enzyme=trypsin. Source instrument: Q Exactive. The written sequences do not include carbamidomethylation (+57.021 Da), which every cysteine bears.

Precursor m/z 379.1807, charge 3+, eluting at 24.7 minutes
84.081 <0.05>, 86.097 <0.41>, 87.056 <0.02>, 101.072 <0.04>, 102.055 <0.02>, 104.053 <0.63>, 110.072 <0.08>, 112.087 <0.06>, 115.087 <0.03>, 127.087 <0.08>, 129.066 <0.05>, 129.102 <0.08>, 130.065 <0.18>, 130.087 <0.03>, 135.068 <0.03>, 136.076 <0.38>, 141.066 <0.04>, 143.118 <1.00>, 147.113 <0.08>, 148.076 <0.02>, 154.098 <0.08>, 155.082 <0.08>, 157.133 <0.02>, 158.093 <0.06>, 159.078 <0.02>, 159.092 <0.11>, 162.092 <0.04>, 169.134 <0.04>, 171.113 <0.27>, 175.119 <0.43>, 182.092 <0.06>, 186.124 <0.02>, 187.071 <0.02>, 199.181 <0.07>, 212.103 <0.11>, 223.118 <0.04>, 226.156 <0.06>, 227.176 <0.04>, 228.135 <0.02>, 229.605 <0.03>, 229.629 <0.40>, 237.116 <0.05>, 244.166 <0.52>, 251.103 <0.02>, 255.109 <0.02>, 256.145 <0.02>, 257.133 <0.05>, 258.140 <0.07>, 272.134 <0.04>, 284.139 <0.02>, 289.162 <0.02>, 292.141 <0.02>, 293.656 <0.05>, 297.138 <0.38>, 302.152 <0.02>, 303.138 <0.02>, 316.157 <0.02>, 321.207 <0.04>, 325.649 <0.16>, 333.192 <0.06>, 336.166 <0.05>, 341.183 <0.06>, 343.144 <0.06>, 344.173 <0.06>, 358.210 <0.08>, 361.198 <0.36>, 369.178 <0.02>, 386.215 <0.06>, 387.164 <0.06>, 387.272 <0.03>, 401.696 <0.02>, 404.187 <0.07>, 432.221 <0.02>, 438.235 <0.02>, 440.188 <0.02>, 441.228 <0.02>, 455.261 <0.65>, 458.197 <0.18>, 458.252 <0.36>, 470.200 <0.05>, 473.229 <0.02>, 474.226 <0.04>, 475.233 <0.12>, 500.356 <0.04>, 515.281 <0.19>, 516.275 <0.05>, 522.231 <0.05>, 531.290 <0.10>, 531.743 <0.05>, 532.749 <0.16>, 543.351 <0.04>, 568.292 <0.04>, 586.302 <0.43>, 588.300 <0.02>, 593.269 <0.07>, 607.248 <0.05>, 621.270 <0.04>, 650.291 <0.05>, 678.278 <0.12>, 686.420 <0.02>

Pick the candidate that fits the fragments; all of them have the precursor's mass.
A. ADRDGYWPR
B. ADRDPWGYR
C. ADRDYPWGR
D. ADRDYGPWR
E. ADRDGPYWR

D = ADRDYGPWR.

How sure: 99%
Labelled peaks: 112.087 = imm. R-NH3, 136.076 = imm. Y, 158.093 = y1-NH3, 159.078 = a2, 159.092 = imm. W, 175.119 = y1, 187.071 = b2, 229.605 = b4^2, 229.629 = y3^2, 258.140 = y4^2, 344.173 = y2-NH3, 361.198 = y2, 387.164 = internal DRD, 440.188 = b4-H2O, 441.228 = y3-NH3, 458.197 = b4, 458.252 = y3, 475.233 = y7^2, 515.281 = y4, 532.749 = y8^2, 593.269 = a5, 621.270 = b5, 650.291 = a6, 678.278 = b6
Probably co-isolated: GLMPNPK, charge 2, m/z 378.71; its peaks: 147.113 = y1, 171.113 = b2, 244.166 = y2, 302.152 = b3, 358.210 = y3, 455.261 = y4, 586.302 = y5